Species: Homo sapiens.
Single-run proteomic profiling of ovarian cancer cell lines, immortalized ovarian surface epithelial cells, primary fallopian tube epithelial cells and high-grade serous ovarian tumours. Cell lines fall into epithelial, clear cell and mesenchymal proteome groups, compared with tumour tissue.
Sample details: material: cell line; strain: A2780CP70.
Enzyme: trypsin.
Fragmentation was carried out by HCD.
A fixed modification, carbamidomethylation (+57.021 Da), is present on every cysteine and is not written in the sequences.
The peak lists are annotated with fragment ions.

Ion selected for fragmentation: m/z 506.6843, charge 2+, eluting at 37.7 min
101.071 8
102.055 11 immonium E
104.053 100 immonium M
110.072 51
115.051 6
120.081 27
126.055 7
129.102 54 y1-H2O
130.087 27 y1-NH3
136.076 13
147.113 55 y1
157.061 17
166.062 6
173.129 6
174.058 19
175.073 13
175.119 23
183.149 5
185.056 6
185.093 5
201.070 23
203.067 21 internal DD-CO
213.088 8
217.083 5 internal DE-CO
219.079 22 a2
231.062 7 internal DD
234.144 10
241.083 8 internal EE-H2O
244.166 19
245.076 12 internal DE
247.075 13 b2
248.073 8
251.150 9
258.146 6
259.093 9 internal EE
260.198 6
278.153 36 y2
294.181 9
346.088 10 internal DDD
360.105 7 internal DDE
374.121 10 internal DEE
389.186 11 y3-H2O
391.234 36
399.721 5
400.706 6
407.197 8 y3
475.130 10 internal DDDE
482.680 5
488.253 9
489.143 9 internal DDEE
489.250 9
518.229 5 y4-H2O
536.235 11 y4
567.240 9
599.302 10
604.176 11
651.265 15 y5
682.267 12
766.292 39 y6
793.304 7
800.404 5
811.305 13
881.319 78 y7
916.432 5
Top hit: MDDDEEMK, 0.99
Theoretical neutral mass: 1011.3525 Da | Intensity explained: 57% | Bond coverage: 7 of 7 | Order not fixed by the main ion series: none